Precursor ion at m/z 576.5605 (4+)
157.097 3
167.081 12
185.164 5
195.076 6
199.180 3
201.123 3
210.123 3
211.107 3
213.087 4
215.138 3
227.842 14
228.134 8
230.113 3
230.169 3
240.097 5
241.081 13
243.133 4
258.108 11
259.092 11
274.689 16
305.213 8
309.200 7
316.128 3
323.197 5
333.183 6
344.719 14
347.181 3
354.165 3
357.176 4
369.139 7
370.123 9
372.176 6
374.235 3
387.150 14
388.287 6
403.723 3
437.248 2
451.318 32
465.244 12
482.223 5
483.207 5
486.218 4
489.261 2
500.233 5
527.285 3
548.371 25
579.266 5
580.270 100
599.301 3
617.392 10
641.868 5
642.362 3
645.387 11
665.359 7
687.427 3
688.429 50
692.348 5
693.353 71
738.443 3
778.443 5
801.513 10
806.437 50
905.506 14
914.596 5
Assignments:
ion	m/z
y1	451.318
y2	548.371
y2²⁺	274.689
b1	465.244
b2	580.270
b3	693.353
b4	806.437
b5	905.506
y3-H3PO4	617.392
y3-H3PO4²⁺	309.200
y4-H3PO4	688.429
y4-H3PO4²⁺	344.719
y5-H3PO4	801.513
y6-H3PO4	914.596
a1	437.248
a3	665.359
a4	778.443
int. EL-CO	215.138
int. VQ	228.134
int. QE-CO	230.113
int. QE-H2O	240.097
int. EE-H2O	241.081
int. EL	243.133
int. QE	258.108
int. EE	259.092
int. EEL-H2O	354.165
int. VQE	357.176
int. QEE-H2O	369.139
int. EEL	372.176
int. QEE	387.150
int. VQEE	486.218
int. QEEL	500.233
intact tag	305.213
Putative IDs: {"(+304.21)-C(+57.02)DILVQEELLAS(+79.97)PK(+304.21)": 0.99}
Modifications: a TMTpro tag on the N-terminus, carbamidomethylation on C1, phosphorylation on S12 and a TMTpro tag on K14
Formula: C86[13C]14H170N19[15N]4O33PS
Theoretical neutral mass: 2302.2141 Da
Mass error: -0.5 ppm
Explained intensity: 78%
Backbone bonds with an ion: 7 of 13
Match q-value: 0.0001
Protein match: Chromosome alignment-maintaining phosphoprotein 1 (CHAMP1, Q96JM3)
Protein positions: 592-605
Observed mass: 2302.213 Da
Order not shown by the fragments: Q6-S12

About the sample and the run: Material from Homo sapiens was analysed. Experimental condition: method: TMTpro 18-plex, Orbitrap HCD MS2. Enzymatic digestion was performed using trypsin. Tandem mass spectra were obtained by HCD.